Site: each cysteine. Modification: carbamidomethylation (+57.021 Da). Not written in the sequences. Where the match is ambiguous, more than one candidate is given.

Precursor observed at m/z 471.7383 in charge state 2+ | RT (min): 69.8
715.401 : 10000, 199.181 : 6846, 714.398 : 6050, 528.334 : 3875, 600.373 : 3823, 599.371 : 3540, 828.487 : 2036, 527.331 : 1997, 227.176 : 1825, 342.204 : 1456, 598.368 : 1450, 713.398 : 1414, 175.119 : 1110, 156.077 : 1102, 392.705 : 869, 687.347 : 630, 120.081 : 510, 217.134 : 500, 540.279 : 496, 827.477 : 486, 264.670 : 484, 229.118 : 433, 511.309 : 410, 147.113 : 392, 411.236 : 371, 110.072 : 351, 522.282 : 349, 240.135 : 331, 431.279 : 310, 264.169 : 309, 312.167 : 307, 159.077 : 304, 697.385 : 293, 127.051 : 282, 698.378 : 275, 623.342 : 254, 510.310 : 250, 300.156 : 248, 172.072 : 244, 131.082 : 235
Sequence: TGPFEVGVH
Confidence in the match: 0.90
Calculated monoisotopic mass: 941.4607 Da; Intensity explained: 9%; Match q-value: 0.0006; Observed mass: 941.462 Da; Stretches of unproven order: T1-G2, G7-V8
Fragment assignments:
* 156.077 = y1
* 312.167 = y3
* 411.236 = y4
* 540.279 = y5
* 687.347 = y6
* 392.705 = y7++
* 159.077 = b2
* 131.082 = a2
* 110.072 = Imm-H
* 120.081 = Imm-F

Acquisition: Digestion: trypsin. The peptide ions were fragmented by HCD.